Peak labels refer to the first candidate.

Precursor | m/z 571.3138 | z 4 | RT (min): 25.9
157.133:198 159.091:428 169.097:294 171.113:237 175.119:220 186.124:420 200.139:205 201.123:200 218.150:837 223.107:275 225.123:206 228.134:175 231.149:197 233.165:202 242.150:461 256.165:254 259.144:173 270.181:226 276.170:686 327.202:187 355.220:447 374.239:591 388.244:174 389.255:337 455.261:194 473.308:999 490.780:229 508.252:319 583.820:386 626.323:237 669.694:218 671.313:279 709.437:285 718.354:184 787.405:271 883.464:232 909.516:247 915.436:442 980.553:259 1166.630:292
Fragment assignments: {"y5": 473.308, "y2": 218.150, "b2": 276.170, "y4": 374.239, "int LQ": 242.150, "y7++": 355.220, "imm. W": 159.091, "b3-H2O++": 186.124, "y11++": 583.820, "b3": 389.255, "y11": 1166.630, "y7": 709.437, "b13++": 787.405, "y10": 980.553, "int VVG": 256.165, "y9": 909.516, "int VA": 171.113, "y16++": 883.464, "y10++": 490.780, "y18+++": 669.694, "y2-H2O": 200.139, "y2-NH3": 201.123, "y9++": 455.261, "int VGVA": 327.202, "int GVA": 228.134, "b2-NH3": 259.144}
Best hit: FKLQEGEK[Carbamidomethyl]VWAAEHVVGVAK, weak, 55%; else FKLQEGE[Carbamidomethyl]KVWAAEHVVGVAK, very weak, 10%; else FKLQE[Carbamidomethyl]GEKVWAAEHVVGVAK, very weak, 10%
Measured neutral mass: 2281.226 Da

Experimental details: Sample: Roseburia intestinalis L1-82. The sample: strain: L1-82; genome: PRJNA30005; medium: YCFA with 0.5% glucose; time: mid-exponential phase. Digestion: trypsin. Mass spectrometer Q Exactive, fragmentation HCD.